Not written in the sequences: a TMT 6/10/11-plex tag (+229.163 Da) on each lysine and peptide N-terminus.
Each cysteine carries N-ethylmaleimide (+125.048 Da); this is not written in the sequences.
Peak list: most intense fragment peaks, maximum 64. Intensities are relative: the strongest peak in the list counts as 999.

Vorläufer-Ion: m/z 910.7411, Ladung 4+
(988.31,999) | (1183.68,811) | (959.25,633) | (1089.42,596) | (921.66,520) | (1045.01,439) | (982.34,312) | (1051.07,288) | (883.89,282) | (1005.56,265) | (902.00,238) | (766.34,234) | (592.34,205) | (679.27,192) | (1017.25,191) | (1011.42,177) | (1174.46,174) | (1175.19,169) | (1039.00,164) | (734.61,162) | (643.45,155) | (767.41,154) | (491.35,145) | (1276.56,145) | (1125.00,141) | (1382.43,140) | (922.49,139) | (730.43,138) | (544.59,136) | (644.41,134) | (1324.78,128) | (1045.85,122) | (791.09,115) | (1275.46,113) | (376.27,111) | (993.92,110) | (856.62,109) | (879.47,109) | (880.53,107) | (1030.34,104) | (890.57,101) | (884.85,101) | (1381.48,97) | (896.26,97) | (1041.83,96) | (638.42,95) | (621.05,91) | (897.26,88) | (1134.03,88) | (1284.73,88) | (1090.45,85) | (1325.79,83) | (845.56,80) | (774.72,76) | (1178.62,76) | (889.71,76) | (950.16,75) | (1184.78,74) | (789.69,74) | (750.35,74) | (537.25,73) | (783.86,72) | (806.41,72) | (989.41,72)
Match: not identified
Neutral mass: 3638.935 Da

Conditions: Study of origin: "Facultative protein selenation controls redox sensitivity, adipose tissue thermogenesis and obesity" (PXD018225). The sample is from Mus musculus. The digesting enzyme was trypsin. Note that the data were acquired on LTQ Orbitrap Velos with CID fragmentation. Fragment m/z values are accurate only to about 0.5.